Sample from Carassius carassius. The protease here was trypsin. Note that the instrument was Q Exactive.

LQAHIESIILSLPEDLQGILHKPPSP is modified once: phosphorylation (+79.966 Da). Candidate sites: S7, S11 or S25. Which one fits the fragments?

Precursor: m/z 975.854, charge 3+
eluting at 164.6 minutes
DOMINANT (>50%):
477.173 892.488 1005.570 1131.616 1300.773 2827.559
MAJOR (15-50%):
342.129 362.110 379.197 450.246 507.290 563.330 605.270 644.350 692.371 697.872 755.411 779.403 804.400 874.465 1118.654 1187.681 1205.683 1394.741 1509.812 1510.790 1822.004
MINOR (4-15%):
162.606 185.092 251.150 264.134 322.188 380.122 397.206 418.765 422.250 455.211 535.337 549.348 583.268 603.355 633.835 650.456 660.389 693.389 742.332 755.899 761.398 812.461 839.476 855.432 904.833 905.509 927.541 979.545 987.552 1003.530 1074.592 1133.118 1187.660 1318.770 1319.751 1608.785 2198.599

The modification is located at S25, i.e. LQAHIESIILSLPEDLQGILHKPPS(+79.97)P. What is seen for y4 at 477.173, y5 at 605.270 and b11 at 1205.683 fits S25 and does not fit S11. Checked against y4 at 477.173, b8 at 892.488 and b9 at 1005.570: S25 fits, no fit for S7.

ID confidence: 0.99
Peak identities:
892.488  b8
1005.570  b9
477.173  y4
1300.773  b12-H2O
1187.681  b11-H2O
1509.812  y14-H3PO4
1118.654  b10
342.129  PED internal
755.411  y14-H3PO4++
379.197  y4-H3PO4
563.330  b5
1205.683  b11
804.400  y14++
779.403  b7
605.270  y5
644.350  y6-H3PO4
450.246  b4
507.290  y5-H3PO4
692.371  b6
362.110  y3-H2O
1318.770  b12
742.332  y6
380.122  y3
927.541  y9-H3PO4
583.268  PEDLQ internal
1133.118  y21-H3PO4++
987.552  b9-H2O
322.188  AHI internal
761.398  b7-H2O
455.211  LPED internal
633.835  y11++
535.337  a5
422.250  a4
251.150  HI internal
185.092  y2-H3PO4
603.355  b11++
979.545  b18++